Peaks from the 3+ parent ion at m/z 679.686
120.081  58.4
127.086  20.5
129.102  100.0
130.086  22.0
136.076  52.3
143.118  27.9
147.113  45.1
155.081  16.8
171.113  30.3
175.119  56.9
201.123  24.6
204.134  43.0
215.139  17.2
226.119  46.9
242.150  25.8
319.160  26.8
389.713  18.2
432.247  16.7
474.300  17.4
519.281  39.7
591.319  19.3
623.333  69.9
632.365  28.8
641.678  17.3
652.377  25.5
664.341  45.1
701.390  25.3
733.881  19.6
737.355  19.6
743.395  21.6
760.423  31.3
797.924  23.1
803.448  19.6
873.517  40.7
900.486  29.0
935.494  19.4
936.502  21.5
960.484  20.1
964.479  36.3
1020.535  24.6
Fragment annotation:
147.113  y1 +K
964.479  y10
664.341  b6
960.484  b9 +PQA
129.102  y1-H2O
130.086  y1-NH3
201.123  y2-NH3
743.395  b7-H2O
Assignment: NIHALDPQAIPTTAAM[Oxidation]ASAK - 60% or other - 40%

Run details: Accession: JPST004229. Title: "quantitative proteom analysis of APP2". Species of origin: Arabidopsis thaliana. The study examines how Rubisco large subunit (RbcL) in Arabidopsis is processed at its N-terminus by chloroplast aminopeptidases (MetAP1C, AMPP2) and the acetyltransferase GNAT7. It asks how disrupting this pathway affects Rubisco assembly, stimulation and stability. This dataset is a quantitative proteome analysis related to AMPP2. The proteins underwent trypsin digestion. Fragmentation by HCD; spectra measured on Orbitrap Exploris 480.